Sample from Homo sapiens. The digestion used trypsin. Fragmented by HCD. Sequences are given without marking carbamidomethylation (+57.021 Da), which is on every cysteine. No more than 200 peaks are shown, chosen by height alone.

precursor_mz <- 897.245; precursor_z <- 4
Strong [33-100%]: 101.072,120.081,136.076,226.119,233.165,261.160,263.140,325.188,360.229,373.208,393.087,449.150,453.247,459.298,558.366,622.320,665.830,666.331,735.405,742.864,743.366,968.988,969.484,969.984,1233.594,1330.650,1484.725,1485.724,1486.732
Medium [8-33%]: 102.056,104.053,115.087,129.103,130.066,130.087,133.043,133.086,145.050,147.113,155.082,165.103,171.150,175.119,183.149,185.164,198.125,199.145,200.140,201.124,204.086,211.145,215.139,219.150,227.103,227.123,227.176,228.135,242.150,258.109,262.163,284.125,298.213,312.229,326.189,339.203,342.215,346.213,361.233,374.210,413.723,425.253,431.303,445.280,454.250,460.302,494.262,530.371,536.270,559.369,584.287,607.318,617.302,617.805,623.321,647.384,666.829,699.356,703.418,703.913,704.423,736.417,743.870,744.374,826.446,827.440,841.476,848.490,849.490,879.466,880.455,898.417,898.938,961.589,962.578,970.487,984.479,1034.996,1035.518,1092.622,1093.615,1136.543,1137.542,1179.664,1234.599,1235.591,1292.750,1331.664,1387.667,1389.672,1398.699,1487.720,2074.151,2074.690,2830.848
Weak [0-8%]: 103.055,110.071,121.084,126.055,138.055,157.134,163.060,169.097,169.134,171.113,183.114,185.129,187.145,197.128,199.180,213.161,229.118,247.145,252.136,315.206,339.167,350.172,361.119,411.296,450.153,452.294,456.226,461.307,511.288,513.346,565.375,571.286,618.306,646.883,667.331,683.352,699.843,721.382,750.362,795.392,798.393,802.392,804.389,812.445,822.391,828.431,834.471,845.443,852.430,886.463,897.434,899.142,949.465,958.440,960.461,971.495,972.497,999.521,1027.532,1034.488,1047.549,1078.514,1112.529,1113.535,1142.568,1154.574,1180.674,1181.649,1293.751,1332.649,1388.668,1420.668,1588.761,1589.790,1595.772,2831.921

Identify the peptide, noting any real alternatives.
LFVVVPDAPLQIILMPQVQPGPPPCPVFYPEK
Assignment confidence: 0.99

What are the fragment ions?
b2 261.16; immonium F 120.08; internal-PQ 226.12; b3 360.23; b4 459.30; y13 1484.73; y13 isotope 1485.72; internal-PQVQ 453.25; y11²⁺ 665.83; y11²⁺ isotope 666.33; internal-PQV 325.19; y3 373.21; y13²⁺ isotope 743.37; b5 558.37; y13²⁺ 742.86; y13 2nd isotope 1486.73; immonium Q 101.07; a2 233.17; y17²⁺ isotope 969.48; internal-PDAPLQ 622.32; immonium Y 136.08; y10 1233.59; y11 1330.65; y17²⁺ 968.99; y17²⁺ 2nd isotope 969.98; y10²⁺ 617.30; y1 147.11; y11²⁺ 2nd isotope 666.83; y10 isotope 1234.60; y7 879.47; internal-QV 228.14; internal-PG 155.08; a4 431.30; b3 isotope 361.23; b4 isotope 460.30; internal-VV 199.15; y4 536.27; internal-PLQ 339.20; b5 isotope 559.37; b3-H2O 342.22; y13²⁺ 3rd isotope 744.37; y10²⁺ isotope 617.81; y11 isotope 1331.66; immonium M 104.05; b2 isotope 262.16; y17²⁺ 3rd isotope 970.49; a5 530.37; internal-PQVQ isotope 454.25; internal-LQ 242.15; y13²⁺ 2nd isotope 743.87; internal-II 227.18; y9 1136.54; y10 2nd isotope 1235.59; b11 1179.66; y1-H2O 129.10; internal-FVV 346.21; internal-FVVV 445.28; internal-PDAPL 494.26; internal-PDAPLQ isotope 623.32; immonium E 102.06; b8 841.48; y9 isotope 1137.54; internal-PQVQPG 607.32; internal-PDA 284.13; internal-QV-CO 200.14; y12 1387.67; internal-VV-CO 171.15; internal-PL 211.15; y2-NH3²⁺ 130.07; internal-PQ-CO 198.13; y3 isotope 374.21; b12 1292.75; immonium C(cam) 133.04; internal-PQ isotope 227.12; internal-FV-CO 219.15; y1-NH3 130.09; internal-VVV 298.21; internal-PE 227.10; internal-PQV isotope 326.19; internal-PL-CO 183.15; immonium F isotope 121.08; y17-NH3²⁺ 960.46; internal-MPQV 456.23; y11²⁺ 3rd isotope 667.33; internal-II-CO 199.18; internal-FV 247.15; internal-PGP 252.14; internal-PLQII 565.38; internal-VP 197.13; b4 2nd isotope 461.31; y14-NH3 1595.77; y12 isotope 1388.67; internal-VP-CO 169.13; b11 isotope 1180.67; y14-NH3²⁺ 798.39; internal-AP 169.10; y10²⁺ 2nd isotope 618.31; b12 isotope 1293.75

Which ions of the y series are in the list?
y1, y3, y4, y7, y9, y10, y11, y12, y13 and y17.

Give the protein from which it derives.
Nonsense-mediated mRNA decay factor SMG8 (SMG8, Q8ND04), residues 910 to 941.

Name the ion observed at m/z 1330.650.
You are looking at y11 at m/z 1330.650, which corresponds to the last 11 residues (PPPCPVFYPEK), charge 1+.

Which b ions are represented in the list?
b2, b3, b4, b5, b8, b11 and b12.